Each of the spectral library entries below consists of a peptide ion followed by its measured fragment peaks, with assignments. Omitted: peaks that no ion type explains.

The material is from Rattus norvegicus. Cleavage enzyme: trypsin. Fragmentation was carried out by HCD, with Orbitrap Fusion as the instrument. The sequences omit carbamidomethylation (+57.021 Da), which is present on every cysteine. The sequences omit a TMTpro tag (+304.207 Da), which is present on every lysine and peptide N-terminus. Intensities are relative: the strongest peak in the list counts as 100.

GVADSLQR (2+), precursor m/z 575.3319
158.0926 : 7 "y1-NH3"
173.1286 : 4 "int SL-CO"
175.1192 : 40 "y1"
201.1235 : 4 "int SL"
242.1499 : 3 "int LQ"
286.1510 : 15 "y2-NH3"
303.1784 : 3 "y2"
305.2144 : 5 "whole tag"
362.2358 : 8 "b1"
416.2616 : 4 "y3"
433.3095 : 4 "a2"
461.3042 : 12 "b2"
485.2839 : 5 "y4-H2O"
486.2683 : 4 "y4-NH3"
503.2939 : 100 "y4"
532.3416 : 6 "b3"
618.3206 : 3 "y5"
647.3690 : 24 "b4"
689.3596 : 3 "y6"
716.3914 : 7 "b5-H2O"
734.4013 : 16 "b5"
Posterior probability: 0.99

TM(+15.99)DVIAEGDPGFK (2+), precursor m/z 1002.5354
305.2144 : 20 "whole tag"
378.2675 : 6 "a1"
406.2625 : 14 "b1"
451.3204 : 29 "y1"
598.3893 : 7 "y2"
604.3264 : 48 "b3-CH4SO"
655.4099 : 7 "y3"
668.3254 : 16 "b3"
703.3935 : 23 "b4-CH4SO"
739.3991 : 4 "a4"
752.4634 : 100 "y4"
767.3936 : 7 "b4"
816.4785 : 17 "b5-CH4SO"
880.4760 : 8 "b5"
887.5135 : 8 "b6-CH4SO"
1016.5546 : 5 "b7-CH4SO"
1124.5918 : 6 "y8"
1188.6040 : 18 "b9-CH4SO"
1237.6709 : 4 "y9"
Posterior probability: 0.99

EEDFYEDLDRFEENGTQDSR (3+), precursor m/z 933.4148
120.0811 : 8 "imm. F"
136.0758 : 9 "imm. Y"
158.0925 : 10 "y1-NH3"
175.1190 : 23 "y1"
244.1402 : 5 "y2-H2O"
245.1243 : 8 "y2-NH3"
262.1509 : 100 "y2"
305.2142 : 15 "whole tag"
434.2572 : 10 "b1"
663.3048 : 6 "y6"
669.8042 : 10 "y11^2+"
678.3258 : 19 "b3"
777.3503 : 8 "y7"
783.8600 : 12 "y13^2+"
825.3956 : 12 "b4"
906.3911 : 10 "y8"
1035.4310 : 5 "y9"
1060.9630 : 11 "y17^2+"
1232.5291 : 8 "b7"
Posterior probability: 0.99

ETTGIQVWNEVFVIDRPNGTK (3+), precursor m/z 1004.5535
120.0812 : 20 "imm. F"
159.0919 : 26 "imm. W"
301.1291 : 15 "int WN"
305.2145 : 41 "whole tag"
406.2622 : 66 "a1"
430.1725 : 17 "int WNE"
434.2573 : 100 "b1"
451.3207 : 53 "y1"
488.7972 : 23 "y6^2+"
535.3044 : 22 "b2"
609.3900 : 21 "y3"
636.3526 : 39 "b3"
675.3633 : 18 "b4-H2O"
693.3749 : 87 "b4"
778.4632 : 30 "a5"
806.4588 : 60 "b5"
820.4852 : 39 "y5"
934.5187 : 92 "b6"
976.5858 : 59 "y6"
1033.5868 : 53 "b7"
1091.6151 : 20 "y7"
1204.6969 : 14 "y8"
1303.7645 : 23 "y9"
1450.8380 : 46 "y10"
1549.9052 : 15 "y11"
1678.9360 : 22 "y12"
1792.9828 : 29 "y13"
1979.0652 : 34 "y14"
2078.1514 : 13 "y15"
Posterior probability: 0.99

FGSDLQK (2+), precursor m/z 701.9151
120.0812 : 12 "imm. F"
305.2144 : 64 "whole tag"
424.2880 : 31 "a1"
451.3201 : 96 "y1"
452.2830 : 46 "b1"
509.3044 : 18 "b2"
562.3521 : 17 "y2-NH3"
579.3786 : 21 "y2"
596.3370 : 9 "b3"
692.4628 : 39 "y3"
711.3637 : 100 "b4"
807.4915 : 11 "y4"
824.4489 : 23 "b5"
951.5452 : 17 "y6"
952.5048 : 26 "b6"
Posterior probability: 0.99